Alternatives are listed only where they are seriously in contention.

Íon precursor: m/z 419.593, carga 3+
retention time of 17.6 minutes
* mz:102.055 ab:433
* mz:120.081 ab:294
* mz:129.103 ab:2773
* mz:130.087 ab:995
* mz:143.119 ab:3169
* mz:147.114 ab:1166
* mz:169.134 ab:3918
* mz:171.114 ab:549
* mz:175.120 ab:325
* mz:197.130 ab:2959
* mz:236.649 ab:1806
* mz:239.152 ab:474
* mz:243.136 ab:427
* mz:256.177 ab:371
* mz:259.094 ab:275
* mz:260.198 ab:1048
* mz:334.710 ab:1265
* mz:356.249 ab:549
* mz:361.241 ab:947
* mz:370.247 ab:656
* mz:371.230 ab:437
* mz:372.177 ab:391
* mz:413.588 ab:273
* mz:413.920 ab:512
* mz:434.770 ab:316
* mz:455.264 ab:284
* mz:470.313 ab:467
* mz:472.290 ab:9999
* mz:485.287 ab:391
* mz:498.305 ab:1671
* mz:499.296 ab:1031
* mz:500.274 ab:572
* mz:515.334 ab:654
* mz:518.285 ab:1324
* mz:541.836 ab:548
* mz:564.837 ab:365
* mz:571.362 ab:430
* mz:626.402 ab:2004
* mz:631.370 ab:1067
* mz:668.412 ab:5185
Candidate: VRLEKLEELK
Confidence in the match: 0.99
Other possibilities: n/a
Chemical formula: C56H101N15O17
Calculated mass: 1255.7500 Da
Share of listed intensity explained: 37%
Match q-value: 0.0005
Protein match: Lysine--tRNA ligase (lysS, A0A1M6JXT7)
Order not fixed by the main ion series: V1-R2, L3-E4
Identified fragments:
102.06,Imm-E
120.08,b2-NH3++
129.10,y1-H2O
130.09,y1-NH3
147.11,y1
239.15,b2-NH3
256.18,b2
260.20,y2
361.24,b6-H2O++
370.25,b6++
371.23,y3-H2O
372.18,internal-LEE
413.59,precursor-H2O+++
413.92,precursor-NH3+++
434.77,b7++
470.31,a4
498.31,b4
499.30,b8++
500.27,y4-H2O
518.29,y4
626.40,b5
631.37,y5

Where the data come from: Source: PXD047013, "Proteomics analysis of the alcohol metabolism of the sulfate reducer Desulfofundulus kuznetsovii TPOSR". The sample was taken from Desulfofundulus sp. TPOSR. Sample details: strain: TPOSR (DSM 110707); genome: GCF_011393055.1; material: cells; treatment: methanol (20 mM) as electron donor; time: mid-exponential phase. Digest: trypsin. Acquisition: HCD on Orbitrap Exploris 480.